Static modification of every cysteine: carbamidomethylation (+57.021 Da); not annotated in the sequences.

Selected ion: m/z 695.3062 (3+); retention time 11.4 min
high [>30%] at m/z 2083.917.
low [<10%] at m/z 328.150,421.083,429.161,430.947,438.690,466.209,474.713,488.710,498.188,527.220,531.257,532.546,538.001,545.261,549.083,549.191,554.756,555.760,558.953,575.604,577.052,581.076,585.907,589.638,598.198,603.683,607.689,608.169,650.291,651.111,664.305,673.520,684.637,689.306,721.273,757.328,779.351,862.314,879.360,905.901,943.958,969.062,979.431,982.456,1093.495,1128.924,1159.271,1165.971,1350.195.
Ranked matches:
#1 HHDHGAPSHITHSGDAHDR - 45%
Labelled peaks: y8-H2O^2+ at 438.690; b9^2+ at 488.710; b4 at 527.220; b10^2+ at 545.261; y10^2+ at 554.756; b12^2+ at 664.305; precursor-H2O^3+ at 689.306; y7 at 757.328; y15^2+ at 779.351; precursor at 2083.917

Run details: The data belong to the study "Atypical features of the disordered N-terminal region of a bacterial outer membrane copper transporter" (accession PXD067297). Source organism: Caulobacter vibrioides NA1000. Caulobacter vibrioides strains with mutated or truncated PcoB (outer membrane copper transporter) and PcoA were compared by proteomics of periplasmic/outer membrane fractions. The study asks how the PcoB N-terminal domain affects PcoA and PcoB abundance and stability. Conditions of this sample: strain: NA1000; medium: PYE. Digestion protease: trypsin. The instrument in this experiment was timsTOF Pro.